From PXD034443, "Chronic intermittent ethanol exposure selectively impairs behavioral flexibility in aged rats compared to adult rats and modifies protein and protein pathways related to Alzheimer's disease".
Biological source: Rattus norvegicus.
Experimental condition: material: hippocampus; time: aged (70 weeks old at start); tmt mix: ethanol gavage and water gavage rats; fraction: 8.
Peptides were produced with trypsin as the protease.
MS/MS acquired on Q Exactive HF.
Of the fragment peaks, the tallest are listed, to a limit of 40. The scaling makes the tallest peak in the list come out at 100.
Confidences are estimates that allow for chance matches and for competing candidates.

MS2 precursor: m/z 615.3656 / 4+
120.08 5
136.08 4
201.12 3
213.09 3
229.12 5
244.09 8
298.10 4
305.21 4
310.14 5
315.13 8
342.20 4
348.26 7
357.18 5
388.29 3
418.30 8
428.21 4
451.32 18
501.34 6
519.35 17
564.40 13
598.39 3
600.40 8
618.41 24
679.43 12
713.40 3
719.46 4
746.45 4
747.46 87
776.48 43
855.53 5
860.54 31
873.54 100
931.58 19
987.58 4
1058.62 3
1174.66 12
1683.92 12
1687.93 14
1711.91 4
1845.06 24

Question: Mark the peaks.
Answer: 451.32 is y1; 564.40 is y2; 679.43 is y3; 776.48 is y4; 873.54 is y5; 987.58 is y6; 1058.62 is y7; 418.30 is b1; 519.35 is b2; 618.41 is b3; 747.46 is b4; 860.54 is b5; 931.58 is b6; 1174.66 is b8; 855.53 is y5-H2O; 501.34 is b2-H2O; 600.40 is b3-H2O; 719.46 is a4; 201.12 is TV internal; 213.09 is PD internal; 229.12 is VE internal; 244.09 is QD internal; 310.14 is PPD internal; 315.13 is AQD internal; 342.20 is VEL internal; 357.18 is QDL internal; 428.21 is LAQD internal; 305.21 is whole tag

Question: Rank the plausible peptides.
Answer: {"[+304.2071]-LTVELAQDLLANPPDLK[+304.2071]": "99%"}

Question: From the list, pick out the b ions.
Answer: b1, b2, b3, b4, b5, b6 and b8.

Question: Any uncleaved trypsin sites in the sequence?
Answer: It has none.

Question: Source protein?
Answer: Zinc finger, SWIM-type containing 8 (Zswim8, A0A8I6B124), residues 788 to 804.